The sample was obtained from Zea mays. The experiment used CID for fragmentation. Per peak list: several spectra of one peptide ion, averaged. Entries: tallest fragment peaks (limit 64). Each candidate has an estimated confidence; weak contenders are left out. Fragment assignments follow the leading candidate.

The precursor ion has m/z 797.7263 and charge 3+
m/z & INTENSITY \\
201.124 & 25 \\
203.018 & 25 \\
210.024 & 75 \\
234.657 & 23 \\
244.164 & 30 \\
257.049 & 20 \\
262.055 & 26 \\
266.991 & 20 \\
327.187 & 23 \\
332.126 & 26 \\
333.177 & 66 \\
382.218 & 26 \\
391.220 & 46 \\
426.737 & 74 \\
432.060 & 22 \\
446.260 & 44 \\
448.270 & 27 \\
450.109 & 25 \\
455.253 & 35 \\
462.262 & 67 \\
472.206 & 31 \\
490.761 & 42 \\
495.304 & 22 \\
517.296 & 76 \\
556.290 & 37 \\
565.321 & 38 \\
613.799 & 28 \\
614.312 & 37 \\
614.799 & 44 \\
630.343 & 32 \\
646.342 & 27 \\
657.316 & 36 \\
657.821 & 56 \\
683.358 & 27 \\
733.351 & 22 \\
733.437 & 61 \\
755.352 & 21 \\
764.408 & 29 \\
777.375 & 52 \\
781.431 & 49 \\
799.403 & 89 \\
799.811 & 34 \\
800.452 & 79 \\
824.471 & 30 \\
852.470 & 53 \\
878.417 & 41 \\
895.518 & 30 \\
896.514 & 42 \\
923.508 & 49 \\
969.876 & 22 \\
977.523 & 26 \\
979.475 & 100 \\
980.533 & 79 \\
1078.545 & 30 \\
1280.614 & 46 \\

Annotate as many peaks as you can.
333.177	y3 +GEK
446.260	y4 +I
517.296	y5 +A
646.342	y6 +E
777.375	y7 +M
878.417	y8 +T
979.475	y9 +T
1078.545	y10 +V
1280.614	y12 +DS
495.304	b5
327.187	b7^2 +SA
781.431	b9 +AG
391.220	b9^2
852.470	b10 +A
426.737	b10^2
923.508	b11 +A
462.262	b11^2
980.533	b12 +G
490.761	b12^2
556.290	b13^2 +M
613.799	b14^2 +D
657.316	b15^2 +S
764.408	b9-NH3
382.218	b9-H2O^2
824.471	a10
895.518	a11
201.124	internal VT
332.126	internal MEA
657.821	b15^2 isotope

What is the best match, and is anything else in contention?
LGRPASAAGAAGMDSVTTMEAIGEK (99%)

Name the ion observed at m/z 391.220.
Assignment for m/z 391.220: b9^2, i.e. the first 9 residues (LGRPASAAG), charge 2+.